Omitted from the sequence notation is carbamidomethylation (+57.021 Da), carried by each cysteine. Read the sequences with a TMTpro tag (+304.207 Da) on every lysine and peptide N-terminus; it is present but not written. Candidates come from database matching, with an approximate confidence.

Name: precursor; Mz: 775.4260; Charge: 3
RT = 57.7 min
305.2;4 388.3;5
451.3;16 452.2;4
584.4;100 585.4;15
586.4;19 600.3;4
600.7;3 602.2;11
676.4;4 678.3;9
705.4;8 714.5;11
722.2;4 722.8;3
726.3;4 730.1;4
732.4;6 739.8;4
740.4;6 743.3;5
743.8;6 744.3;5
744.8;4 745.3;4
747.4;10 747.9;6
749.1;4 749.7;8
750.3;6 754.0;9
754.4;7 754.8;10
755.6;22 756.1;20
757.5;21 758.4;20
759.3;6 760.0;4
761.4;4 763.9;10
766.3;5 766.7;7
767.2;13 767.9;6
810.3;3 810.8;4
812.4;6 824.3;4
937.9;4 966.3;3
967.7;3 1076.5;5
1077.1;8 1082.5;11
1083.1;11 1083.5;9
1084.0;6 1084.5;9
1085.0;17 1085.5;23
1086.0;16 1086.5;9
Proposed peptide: AQSNPYYNGPHLNLK, 0.90
Molecular formula: C93[13C]14H164N24[15N]4O29
Theoretical neutral mass: 2323.2570 Da
Cleavages seen: 5 of 14
Protein match: LIM domain only protein 7 (LMO7, Q8WWI1)
Protein positions: 180-194
Measured neutral mass: 2323.256 Da
Residues the ladder does not order: A1-N4, P5-N8, G9-H11, N13-L14
Assignments:
m/z 451.3: y1
m/z 452.2: y1 iso1
m/z 678.3: y3
m/z 705.4: b4
m/z 767.2: b11²⁺
m/z 1082.5: y7

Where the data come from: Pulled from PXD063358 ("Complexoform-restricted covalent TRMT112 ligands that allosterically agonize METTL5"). Organism(s): Homo sapiens. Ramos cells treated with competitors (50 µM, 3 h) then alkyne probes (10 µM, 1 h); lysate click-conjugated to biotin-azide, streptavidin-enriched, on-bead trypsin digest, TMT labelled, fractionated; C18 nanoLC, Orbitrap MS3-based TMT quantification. Protein digestion was performed with trypsin. For these spectra the fragmentation method was CID. The fragment scans are low resolution (about ±0.5 m/z).